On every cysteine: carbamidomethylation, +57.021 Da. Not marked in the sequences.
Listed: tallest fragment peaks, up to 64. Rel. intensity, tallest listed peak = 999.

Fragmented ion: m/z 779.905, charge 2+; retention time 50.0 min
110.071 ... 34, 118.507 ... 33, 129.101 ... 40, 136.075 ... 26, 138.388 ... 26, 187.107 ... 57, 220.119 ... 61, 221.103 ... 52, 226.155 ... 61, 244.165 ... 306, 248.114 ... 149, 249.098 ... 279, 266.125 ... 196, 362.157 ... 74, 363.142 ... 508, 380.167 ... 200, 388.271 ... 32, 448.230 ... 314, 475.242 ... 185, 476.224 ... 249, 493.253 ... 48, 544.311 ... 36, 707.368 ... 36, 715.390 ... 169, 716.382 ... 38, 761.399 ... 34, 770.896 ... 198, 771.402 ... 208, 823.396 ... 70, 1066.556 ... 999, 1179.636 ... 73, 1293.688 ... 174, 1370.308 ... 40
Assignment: QHNIPVYYTAQPK [0.99]
Modified residues: none | Formula: C72H107N19O20 | Matched intensity: 82% | Organism: Escherichia coli | Neutral mass: 1557.795 Da | Order not shown by the fragments: Q1-H2, P5-Y7, T9-Q11, P12-K13
Fragment matches:
  110.071 Imm-H
  129.101 y1-H2O
  136.075 Imm-Y
  226.155 y2-H2O
  244.165 y2
  248.114 b2-H2O
  249.098 b2-NH3
  266.125 b2
  362.157 b3-H2O
  363.142 b3-NH3
  380.167 b3
  475.242 b4-H2O
  476.224 b4-NH3
  493.253 b4
  544.311 y5
  707.368 y6
  770.896 precursor-H2O(2+)
  771.402 precursor-NH3(2+)
  1066.556 y9
  1179.636 y10
  1293.688 y11

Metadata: The sample analysed here came from Escherichia coli. Sample conditions: strain: K-12; material: cell pellet; medium: M9 minimal medium with glucose. Proteolysis was carried out with trypsin. For these measurements the instrument was Q Exactive Plus and fragmentation was done by HCD.